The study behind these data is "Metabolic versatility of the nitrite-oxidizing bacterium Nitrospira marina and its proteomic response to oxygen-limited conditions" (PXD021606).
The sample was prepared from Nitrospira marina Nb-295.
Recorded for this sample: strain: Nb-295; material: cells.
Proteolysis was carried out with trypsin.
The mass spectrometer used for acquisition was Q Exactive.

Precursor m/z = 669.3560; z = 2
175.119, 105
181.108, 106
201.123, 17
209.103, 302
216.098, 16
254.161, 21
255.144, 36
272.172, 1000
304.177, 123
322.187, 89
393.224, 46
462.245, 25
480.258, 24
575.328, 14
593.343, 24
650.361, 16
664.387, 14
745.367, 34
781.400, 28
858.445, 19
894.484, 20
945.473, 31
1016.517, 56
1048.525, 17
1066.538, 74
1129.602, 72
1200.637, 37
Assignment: HAIASLGMIGDPR [near certain, 99%]
Modified residues: none; Chemical formula: C57H96N18O17S; Monoisotopic mass: 1336.6922 Da; Mass error: +4.0 ppm; Share of listed intensity explained: 99%; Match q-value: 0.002; Precursor neutral mass: 1336.697 Da
Annotated peaks: 175.12 [y1], 272.17 [y2], 745.37 [y7], 858.45 [y8], 945.47 [y9], 1016.52 [y10], 1129.60 [y11], 1200.64 [y12], 209.10 [b2], 322.19 [b3], 393.22 [b4], 480.26 [b5], 593.34 [b6], 650.36 [b7], 781.40 [b8], 894.48 [b9], 1066.54 [b11], 254.16 [y2-H2O], 255.14 [y2-NH3], 304.18 [b3-H2O], 462.25 [b5-H2O], 575.33 [b6-H2O], 1048.53 [b11-H2O], 181.11 [a2], 201.12 [SL internal]